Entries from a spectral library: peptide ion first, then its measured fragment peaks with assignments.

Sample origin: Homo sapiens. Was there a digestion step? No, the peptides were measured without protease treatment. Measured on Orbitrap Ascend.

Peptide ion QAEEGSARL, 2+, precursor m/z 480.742
942.464,100; 832.416,7 [y8]; 829.380,18 [b8]; 761.381,24 [y7]
745.230,7; 744.362,4; 725.357,5; 690.540,3
632.337,22 [y6]; 614.322,6 [y6-H2O]; 595.193,5; 538.825,2
503.294,39 [y5]; 463.174,7; 462.211,4; 462.173,2
446.272,7 [y4]; 445.154,12; 443.161,3; 427.139,3
424.364,2; 422.734,2; 415.694,3; 393.150,3
390.209,3; 372.119,3; 365.145,5; 364.154,4
359.239,7 [y3]; 339.129,2; 330.111,3; 312.119,4 [b3-NH3]
311.135,3 [b3-H2O]; 299.097,4; 297.100,4; 288.203,3 [y2]
284.125,3; 284.048,2; 283.049,6; 267.100,2
259.092,3; 256.672,2; 241.081,10; 221.085,3
195.076,3; 193.966,2; 184.073,2; 182.092,7 [b2-H2O]
172.108,4 [a2]; 166.053,5; 155.082,9; 154.097,5
152.057,8; 149.044,2; 145.097,3; 136.076,5
136.062,9; 130.050,4; 129.102,6; 118.123,2
115.815,2; 115.087,2; 112.050,8; 110.071,2
Conf.: 0.99

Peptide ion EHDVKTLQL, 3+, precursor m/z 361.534
840.462,11; 822.443,42; 821.382,11; 805.421,66 [b7-H2O]
803.369,34; 795.436,22; 787.409,48; 785.363,29
777.426,94; 720.332,36; 710.352,11 [b6]; 702.325,20
692.338,74 [b6-H2O]; 674.326,69; 659.352,19; 656.317,43
630.300,74; 591.288,10 [b5-H2O]; 498.232,14; 481.205,65 [b4]
463.194,74 [b4-H2O]; 458.731,9; 453.210,11 [a4]; 435.199,49
382.137,73 [b3]; 369.155,9; 364.125,100 [b3-H2O]; 363.155,19
343.153,24; 343.120,65; 343.081,17; 343.016,58
337.165,10; 325.145,11; 325.109,33; 308.159,11
307.099,10; 301.110,16; 297.113,10; 271.144,58
267.109,48 [b2]; 255.055,10; 253.094,9; 249.099,88 [b2-H2O]
243.134,44 [y2-NH3]; 239.154,25; 221.103,51; 215.140,12
212.140,9; 201.124,9; 197.165,9; 197.129,66
195.113,52; 187.144,72; 169.133,19; 165.055,12
163.076,11; 139.076,9; 137.060,9; 132.102,50 [y1]
129.102,36; 129.066,10; 129.019,11; 110.071,37 [Imm-H]
Conf.: 0.99

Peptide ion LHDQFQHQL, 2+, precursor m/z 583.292
1165.580,100 [precursor]; 1148.556,11; 1052.491,36 [y8]; 1034.480,30 [b8]
1006.485,6 [a8]; 923.449,6; 921.395,8; 915.432,27 [y7]
906.424,10 [b7]; 898.408,6 [y7-NH3]; 819.385,2; 800.406,3 [y6]
793.337,2; 784.340,5; 783.386,3 [y6-NH3]; 769.361,9 [b6]
752.343,1 [b6-NH3]; 673.305,2; 672.347,1 [y5]; 658.341,1
656.280,4; 652.282,1; 641.306,2 [b5]; 574.288,2 [precursor-H2O++]
566.266,1; 565.774,2; 534.242,1; 525.276,2 [y4]
518.239,1 [y8-NH3++]; 494.236,1 [b4]; 470.210,1; 453.713,2 [b7++]
439.719,1; 405.685,1; 397.219,8 [y3]; 366.178,5 [b3]
266.125,3 [internal-QH]; 260.161,2 [y2]; 253.093,2 [internal-HD]; 251.150,23 [b2]
249.098,1; 244.092,1 [internal-DQ]; 243.134,5 [y2-NH3]; 242.150,6 [y2-H2O]
234.124,7; 223.156,5 [a2]; 197.128,1; 184.073,1
178.134,2; 166.061,4; 129.102,1; 120.081,1 [Imm-F]
110.071,10 [Imm-H]
Conf.: 0.99

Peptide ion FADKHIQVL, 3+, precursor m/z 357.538
729.403,16; 712.379,11 [b6]; 710.324,6; 693.365,8
622.331,5; 605.303,5; 599.291,6 [b5]; 595.092,9
581.283,24 [b5-H2O]; 569.012,25; 536.985,10; 536.948,7
506.272,4; 462.236,4 [b4]; 420.721,5 [b7++]; 412.209,3 [b7-NH3++]
382.723,3; 374.210,5; 342.695,6; 341.017,25
340.027,5; 339.122,13; 339.086,4; 324.986,6
321.170,5; 321.133,9; 321.114,5; 311.115,6
303.159,7; 303.122,5; 293.138,5; 287.007,100
286.051,8; 286.010,19; 285.112,3; 283.263,8
275.128,5; 270.976,26; 269.978,6; 268.039,5
257.117,6; 252.044,5; 251.150,4; 233.117,3
231.124,12; 219.135,4; 219.113,3 [b2]; 198.112,3
191.118,15 [a2]; 191.107,3; 181.086,3; 177.091,3
175.075,4; 165.091,4; 163.075,3; 161.096,4
144.066,6; 143.085,4; 139.075,3; 132.102,10 [y1]
129.102,4; 123.080,3; 121.065,3; 120.081,62 [Imm-F]
Conf.: 0.99